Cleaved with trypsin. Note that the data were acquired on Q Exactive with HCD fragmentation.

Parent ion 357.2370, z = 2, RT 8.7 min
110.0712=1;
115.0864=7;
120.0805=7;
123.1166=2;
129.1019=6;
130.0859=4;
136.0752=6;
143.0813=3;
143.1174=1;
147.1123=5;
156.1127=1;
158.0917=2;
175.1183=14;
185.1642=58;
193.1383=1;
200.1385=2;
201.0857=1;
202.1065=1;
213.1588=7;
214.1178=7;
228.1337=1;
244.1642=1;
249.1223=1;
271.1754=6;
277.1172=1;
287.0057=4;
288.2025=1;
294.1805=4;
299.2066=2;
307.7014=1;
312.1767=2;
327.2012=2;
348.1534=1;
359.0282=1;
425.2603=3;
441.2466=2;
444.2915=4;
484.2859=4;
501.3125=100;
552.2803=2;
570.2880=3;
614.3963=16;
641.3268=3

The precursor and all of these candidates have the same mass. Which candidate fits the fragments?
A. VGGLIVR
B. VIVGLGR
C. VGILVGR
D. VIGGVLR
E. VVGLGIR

D, peptide VIGGVLR.

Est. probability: 99%
Assignments: 175.12 -> y1 | 288.20 -> y2 | 444.29 -> y4 | 501.31 -> y5 | 614.40 -> y6 | 307.70 -> y6++ | 213.16 -> b2 | 327.20 -> b4 | 158.09 -> y1-NH3 | 271.18 -> y2-NH3 | 484.29 -> y5-NH3 | 185.16 -> a2 | 299.21 -> a4 | 214.12 -> internal-GGV | 228.13 -> internal-IGG